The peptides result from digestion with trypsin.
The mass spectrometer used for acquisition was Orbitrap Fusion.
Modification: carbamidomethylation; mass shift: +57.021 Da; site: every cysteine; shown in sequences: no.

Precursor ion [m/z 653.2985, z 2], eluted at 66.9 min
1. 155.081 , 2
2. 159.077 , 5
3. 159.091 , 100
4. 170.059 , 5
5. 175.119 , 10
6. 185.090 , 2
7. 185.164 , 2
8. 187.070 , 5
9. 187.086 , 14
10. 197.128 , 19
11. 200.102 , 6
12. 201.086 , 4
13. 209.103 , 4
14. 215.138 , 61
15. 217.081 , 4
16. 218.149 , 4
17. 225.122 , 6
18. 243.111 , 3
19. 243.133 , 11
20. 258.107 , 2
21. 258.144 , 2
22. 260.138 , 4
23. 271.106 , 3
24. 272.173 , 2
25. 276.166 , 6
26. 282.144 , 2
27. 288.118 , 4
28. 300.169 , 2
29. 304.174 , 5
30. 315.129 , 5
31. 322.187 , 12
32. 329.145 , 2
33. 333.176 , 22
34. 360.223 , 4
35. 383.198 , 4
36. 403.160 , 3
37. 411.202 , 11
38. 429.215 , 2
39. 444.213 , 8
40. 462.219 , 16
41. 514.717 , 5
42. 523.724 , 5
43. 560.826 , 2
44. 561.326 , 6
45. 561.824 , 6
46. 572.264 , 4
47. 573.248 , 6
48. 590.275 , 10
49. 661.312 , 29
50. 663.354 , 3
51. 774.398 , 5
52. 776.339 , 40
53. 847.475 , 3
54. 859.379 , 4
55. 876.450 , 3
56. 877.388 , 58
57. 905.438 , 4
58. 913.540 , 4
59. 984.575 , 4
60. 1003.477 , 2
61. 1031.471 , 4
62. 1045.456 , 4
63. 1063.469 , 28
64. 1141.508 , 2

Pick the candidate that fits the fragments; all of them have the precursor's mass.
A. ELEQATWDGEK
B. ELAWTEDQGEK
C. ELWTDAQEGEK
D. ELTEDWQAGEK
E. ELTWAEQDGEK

C fits best.

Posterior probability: 99%
Peak labels: {"y3": 333.176, "y4": 462.219, "y5": 590.275, "y6": 661.312, "y7": 776.339, "y8": 877.388, "y9": 1063.469, "b2": 243.133, "b3": 429.215, "y2-H2O": 258.144, "y4-H2O": 444.213, "y5-H2O": 572.264, "y5-NH3": 573.248, "y8-H2O": 859.379, "y9-H2O": 1045.456, "y9-NH3(2+)": 523.724, "b2-H2O": 225.122, "b3-H2O": 411.202, "a2": 215.138, "int. DA-CO": 159.077, "int. DA": 187.070, "int. AQ": 200.102, "int. TD": 217.081, "int. QE": 258.107, "int. LW-CO": 272.173, "int. TDA": 288.118, "int. LW": 300.169, "int. DAQ": 315.129, "int. AQE": 329.145, "int. WTD": 403.160, "immonium W": 159.091}